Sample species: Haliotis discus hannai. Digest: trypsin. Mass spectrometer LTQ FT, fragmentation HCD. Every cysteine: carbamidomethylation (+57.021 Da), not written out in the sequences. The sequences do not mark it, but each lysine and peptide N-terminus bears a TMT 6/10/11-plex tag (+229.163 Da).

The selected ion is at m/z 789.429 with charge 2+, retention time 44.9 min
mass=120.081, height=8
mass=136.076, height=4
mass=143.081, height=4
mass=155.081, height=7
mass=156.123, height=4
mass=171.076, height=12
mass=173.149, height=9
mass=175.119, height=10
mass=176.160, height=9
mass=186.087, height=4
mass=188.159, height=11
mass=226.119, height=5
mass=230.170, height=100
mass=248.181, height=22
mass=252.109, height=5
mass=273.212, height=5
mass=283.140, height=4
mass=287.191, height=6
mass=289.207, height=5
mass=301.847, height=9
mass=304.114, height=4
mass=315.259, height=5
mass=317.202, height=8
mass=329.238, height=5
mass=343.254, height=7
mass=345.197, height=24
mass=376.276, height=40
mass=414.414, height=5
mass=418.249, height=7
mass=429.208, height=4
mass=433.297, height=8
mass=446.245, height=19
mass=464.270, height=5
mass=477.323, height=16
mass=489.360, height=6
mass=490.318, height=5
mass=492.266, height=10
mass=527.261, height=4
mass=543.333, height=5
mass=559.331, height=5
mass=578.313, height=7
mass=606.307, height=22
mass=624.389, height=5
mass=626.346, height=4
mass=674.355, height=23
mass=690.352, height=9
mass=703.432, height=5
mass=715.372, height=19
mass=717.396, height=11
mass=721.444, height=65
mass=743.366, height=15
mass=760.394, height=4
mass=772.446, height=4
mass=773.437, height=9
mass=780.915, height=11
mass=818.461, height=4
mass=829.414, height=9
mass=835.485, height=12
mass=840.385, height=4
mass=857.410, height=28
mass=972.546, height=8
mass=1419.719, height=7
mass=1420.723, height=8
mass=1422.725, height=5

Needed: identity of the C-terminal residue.
Lysine (K)

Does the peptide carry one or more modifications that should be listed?
None.

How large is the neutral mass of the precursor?
Subtract 1.00728 from the m/z and multiply the result by 2: 1576.843 Da.

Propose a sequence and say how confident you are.
DFNHNPFTK (confidence 0.99)

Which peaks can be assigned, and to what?
120.081 -> immonium F, 230.170 -> whole tag, 252.109 -> int NH, 317.202 -> a(1), 345.197 -> b(1), 376.276 -> y(1), 418.249 -> y(5)(2+), 429.208 -> b(5)(2+), 464.270 -> a(2), 477.323 -> y(2), 492.266 -> b(2), 578.313 -> a(3), 606.307 -> b(3), 624.389 -> y(3), 703.432 -> y(4)-H2O, 715.372 -> a(4), 721.444 -> y(4), 743.366 -> b(4), 780.915 -> p-NH3(2+), 818.461 -> y(5)-NH3, 829.414 -> a(5), 835.485 -> y(5), 840.385 -> b(5)-NH3, 857.410 -> b(5), 972.546 -> y(6)

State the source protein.
Hemocyanin type 1 (A0A7R6RYX0), residues 2351 to 2359.

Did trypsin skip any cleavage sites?
Missed sites: 0.

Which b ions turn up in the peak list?
b1, b2, b3, b4 and b5.

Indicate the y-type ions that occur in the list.
y1, y2, y3, y4, y5 and y6.